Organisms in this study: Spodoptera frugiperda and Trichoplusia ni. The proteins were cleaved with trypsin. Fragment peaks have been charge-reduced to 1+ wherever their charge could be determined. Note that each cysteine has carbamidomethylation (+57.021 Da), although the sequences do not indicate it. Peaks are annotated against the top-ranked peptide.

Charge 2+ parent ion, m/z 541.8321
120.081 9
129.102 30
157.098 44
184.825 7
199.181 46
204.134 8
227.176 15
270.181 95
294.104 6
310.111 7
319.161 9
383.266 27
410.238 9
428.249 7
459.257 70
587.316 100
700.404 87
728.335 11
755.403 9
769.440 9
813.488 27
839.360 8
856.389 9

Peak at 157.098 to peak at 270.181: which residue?
Subtraction gives 113.083, which matches the residue mass of leucine or isoleucine (L/I) (113.084).

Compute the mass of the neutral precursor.
The calculation (m/z − 1.00728) × 2 returns 1081.650 Da.

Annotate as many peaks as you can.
[(587.316, "y7"), (270.181, "b2"), (700.404, "y8"), (459.257, "y5"), (199.181, "int LI-28"), (157.098, "b1"), (129.102, "a1"), (813.488, "y9"), (383.266, "b3"), (227.176, "int LI"), (204.134, "y2")]

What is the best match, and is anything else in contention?
(+43.01)-ILILGAPASGK - fairly confident

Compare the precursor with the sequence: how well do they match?
The computed m/z is 541.8320; the error is therefore +0.1 ppm.

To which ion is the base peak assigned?
m/z 587.316 corresponds to y7, i.e. the last 7 residues (GAPASGK), charge 1+.